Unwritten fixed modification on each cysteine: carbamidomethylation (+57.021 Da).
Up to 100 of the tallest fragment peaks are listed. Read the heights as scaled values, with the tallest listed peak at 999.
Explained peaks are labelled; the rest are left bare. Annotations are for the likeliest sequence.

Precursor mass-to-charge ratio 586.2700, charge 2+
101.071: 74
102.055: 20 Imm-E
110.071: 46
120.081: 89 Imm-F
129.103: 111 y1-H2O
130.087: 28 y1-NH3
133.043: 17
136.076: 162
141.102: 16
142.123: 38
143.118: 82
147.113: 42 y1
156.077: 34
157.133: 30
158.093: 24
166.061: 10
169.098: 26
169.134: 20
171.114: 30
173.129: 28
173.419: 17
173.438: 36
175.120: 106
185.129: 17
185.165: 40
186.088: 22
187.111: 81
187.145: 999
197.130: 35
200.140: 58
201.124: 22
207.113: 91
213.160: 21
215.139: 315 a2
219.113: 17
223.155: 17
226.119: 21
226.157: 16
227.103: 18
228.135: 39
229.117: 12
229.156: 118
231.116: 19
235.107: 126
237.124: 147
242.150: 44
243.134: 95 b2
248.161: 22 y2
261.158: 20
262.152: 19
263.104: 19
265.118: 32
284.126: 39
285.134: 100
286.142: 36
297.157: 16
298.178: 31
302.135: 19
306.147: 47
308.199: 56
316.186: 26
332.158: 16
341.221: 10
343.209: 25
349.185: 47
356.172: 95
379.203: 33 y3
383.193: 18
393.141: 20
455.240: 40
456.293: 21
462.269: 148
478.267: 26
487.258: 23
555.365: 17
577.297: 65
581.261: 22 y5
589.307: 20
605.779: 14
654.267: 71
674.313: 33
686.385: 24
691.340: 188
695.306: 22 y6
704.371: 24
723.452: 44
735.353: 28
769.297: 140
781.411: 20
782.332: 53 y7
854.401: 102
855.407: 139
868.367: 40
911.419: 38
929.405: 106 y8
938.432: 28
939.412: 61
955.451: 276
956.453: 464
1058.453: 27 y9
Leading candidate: IEFSNSDMTK
Probability correct: 0.90
Close rivals: none close
Modifications: none
Calculated mass: 1170.5227 Da
Share of listed intensity explained: 15%
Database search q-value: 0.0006
Further peaks fit a co-eluting peptide: TITYNDLSSR, charge 2, m/z 585.30; its peaks: y1 175.120 | y2 262.152 | b3 316.186 | y3 349.185 | y4 462.269 | y5 577.297 | y6 691.340 | y7 854.401 | y8 955.451

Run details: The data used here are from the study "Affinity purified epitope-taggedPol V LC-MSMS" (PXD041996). The sample was obtained from Arabidopsis thaliana. The sample: strain: T87 cell line; material: cultured cells; genotype: stably expressing 3xFLAG-10xHis-NRPE1 and GFP; extract: anti-FLAG affinity purified Pol V complex; medium: JPL3 medium. Proteins were proteolysed with trypsin. How were the spectra acquired? On Q Exactive, using HCD.